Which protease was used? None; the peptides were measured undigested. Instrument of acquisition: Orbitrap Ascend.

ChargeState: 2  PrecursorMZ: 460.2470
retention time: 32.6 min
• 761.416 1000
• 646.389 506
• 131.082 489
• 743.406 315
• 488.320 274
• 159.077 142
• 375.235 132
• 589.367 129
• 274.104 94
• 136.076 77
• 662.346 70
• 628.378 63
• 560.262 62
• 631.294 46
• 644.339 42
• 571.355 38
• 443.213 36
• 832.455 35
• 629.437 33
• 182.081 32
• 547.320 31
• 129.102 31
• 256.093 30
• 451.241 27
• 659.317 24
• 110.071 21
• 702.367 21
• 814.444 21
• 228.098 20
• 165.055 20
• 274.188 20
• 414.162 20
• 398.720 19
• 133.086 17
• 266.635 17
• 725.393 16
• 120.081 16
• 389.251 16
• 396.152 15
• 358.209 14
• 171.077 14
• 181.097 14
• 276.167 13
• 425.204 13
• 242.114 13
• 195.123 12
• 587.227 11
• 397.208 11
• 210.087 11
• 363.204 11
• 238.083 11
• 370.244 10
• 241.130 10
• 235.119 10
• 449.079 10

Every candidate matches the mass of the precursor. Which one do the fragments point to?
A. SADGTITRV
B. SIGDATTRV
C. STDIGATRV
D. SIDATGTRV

A; SADGTITRV.

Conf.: 0.99
Identified fragments:
mz,ion
761.416,y7
646.389,y6
131.082,a2
743.406,y7-H2O
488.320,y4
159.077,b2
375.235,y3
589.367,y5
274.104,b3
628.378,y6-H2O
571.355,y5-H2O
832.455,y8
256.093,b3-H2O
451.241,parent-H2O++
814.444,y8-H2O
274.188,y2
414.162,b5-H2O
358.209,y3-NH3